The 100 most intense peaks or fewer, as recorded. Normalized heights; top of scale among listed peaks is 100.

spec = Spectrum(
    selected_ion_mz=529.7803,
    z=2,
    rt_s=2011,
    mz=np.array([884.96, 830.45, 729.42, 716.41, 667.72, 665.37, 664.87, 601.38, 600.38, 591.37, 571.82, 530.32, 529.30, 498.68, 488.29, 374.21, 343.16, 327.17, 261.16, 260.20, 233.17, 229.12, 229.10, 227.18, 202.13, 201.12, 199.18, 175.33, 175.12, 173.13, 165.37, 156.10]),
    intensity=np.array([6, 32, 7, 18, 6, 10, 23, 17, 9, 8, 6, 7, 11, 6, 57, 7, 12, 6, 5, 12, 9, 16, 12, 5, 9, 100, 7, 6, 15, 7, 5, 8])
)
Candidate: DLNDLPMLK - 99%
Mods: none; Elemental formula: C46H79N11O15S; Calculated monoisotopic mass: 1057.5478 Da; Precursor mass error: -1.6 ppm; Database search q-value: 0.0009; Neutral mass: 1057.546 Da; Order not shown by the fragments: D1-L2, P6-M7, L8-K9
Annotation: 260.20 is y(2)+; 488.29 is y(4)+; 601.38 is y(5)+; 716.41 is y(6)+; 830.45 is y(7)+; 229.12 is b(2)+; 343.16 is b(3)+; 374.21 is y(3)-NH3+; 201.12 is a(2)+; 229.10 is int. PM; 202.13 is a(2)+ isotope

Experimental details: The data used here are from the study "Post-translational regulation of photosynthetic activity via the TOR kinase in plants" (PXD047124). Origin (species): Nicotiana benthamiana. Conditions of this sample: material: leaf; treatment: biotin labelling; extract: streptavidin enrichment of biotinylated proteins. Digestion of the proteins employed trypsin. These are HCD spectra acquired on Q Exactive.